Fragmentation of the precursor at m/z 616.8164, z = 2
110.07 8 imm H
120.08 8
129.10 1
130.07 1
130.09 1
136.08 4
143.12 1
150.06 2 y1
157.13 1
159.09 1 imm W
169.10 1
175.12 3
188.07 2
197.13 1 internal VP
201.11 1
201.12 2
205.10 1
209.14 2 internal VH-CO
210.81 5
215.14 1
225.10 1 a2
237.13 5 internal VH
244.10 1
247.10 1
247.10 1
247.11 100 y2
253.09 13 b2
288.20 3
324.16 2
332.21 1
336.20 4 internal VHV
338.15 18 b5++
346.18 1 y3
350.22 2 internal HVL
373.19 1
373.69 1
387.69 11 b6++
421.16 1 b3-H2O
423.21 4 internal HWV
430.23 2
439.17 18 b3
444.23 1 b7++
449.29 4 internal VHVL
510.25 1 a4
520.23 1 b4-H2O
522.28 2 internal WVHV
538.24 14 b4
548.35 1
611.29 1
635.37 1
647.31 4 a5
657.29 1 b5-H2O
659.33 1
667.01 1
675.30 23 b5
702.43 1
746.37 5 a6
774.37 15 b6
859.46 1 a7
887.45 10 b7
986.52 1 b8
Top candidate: DHWVHVLVPM, confident, 99%
Calculated mass: 1231.6172 Da; Explained intensity: 83%; Bonds covered: 8 of 9; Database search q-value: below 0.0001; From protein: NADH dehydrogenase [ubiquinone] 1 beta subcomplex subunit 1 (NDUFB1, O75438); Position in protein: 10-19; Neutral mass: 1231.618 Da; Specificity: one end was not made by the enzyme

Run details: The sample was taken from Homo sapiens. Sample conditions: material: brain microvessels; extract: tryptic peptides (FASP). The sample was digested using trypsin. The instrument in this experiment was Q Exactive HF; ions were fragmented by HCD.